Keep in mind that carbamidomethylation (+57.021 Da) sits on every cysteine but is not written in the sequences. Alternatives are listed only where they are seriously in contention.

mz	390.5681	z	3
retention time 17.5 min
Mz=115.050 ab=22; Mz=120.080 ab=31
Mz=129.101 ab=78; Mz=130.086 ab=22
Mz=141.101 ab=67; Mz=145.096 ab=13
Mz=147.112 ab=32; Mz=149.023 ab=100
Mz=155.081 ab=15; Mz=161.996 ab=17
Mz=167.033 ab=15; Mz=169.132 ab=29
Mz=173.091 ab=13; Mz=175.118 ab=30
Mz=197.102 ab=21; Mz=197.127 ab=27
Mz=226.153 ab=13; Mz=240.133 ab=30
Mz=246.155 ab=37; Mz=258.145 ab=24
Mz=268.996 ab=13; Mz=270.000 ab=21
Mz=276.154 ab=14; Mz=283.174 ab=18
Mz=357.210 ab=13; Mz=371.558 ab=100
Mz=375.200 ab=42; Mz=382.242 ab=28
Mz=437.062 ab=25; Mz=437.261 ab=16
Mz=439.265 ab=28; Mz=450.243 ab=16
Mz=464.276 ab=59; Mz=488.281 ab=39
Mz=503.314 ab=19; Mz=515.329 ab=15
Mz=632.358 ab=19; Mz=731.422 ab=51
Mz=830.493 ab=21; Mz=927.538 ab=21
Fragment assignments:
y1	147.11
y2	276.15
y4	503.31
y5	632.36
y6	731.42
y7	830.49
y8	927.54
y8++	464.28
b3	439.27
y1-H2O	129.10
y1-NH3	130.09
y2-H2O	258.15
y3-H2O	357.21
Possible identities:
#1 K(+114.04)PVVEKVEK (confidence 0.99)
Mods: a diglycine remnant of ubiquitin on K1 | Molecular formula: C52H92N14O16 | Theoretical neutral mass: 1168.6816 Da | Share of listed intensity explained: 33% | Bond coverage: 7 of 8 | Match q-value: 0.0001 | Precursor neutral mass: 1168.682 Da | Residues the ladder does not order: K6-V7

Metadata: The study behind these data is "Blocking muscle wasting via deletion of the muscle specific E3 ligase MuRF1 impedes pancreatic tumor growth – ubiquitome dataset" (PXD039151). Species: Mus musculus. Conditions of this sample: material: tibialis anterior muscle (pooled); extract: diGly (K-ε-GG) ubiquitin remnant peptide enrichment. Digest: trypsin. How were the spectra acquired? On Orbitrap Fusion Lumos, using HCD.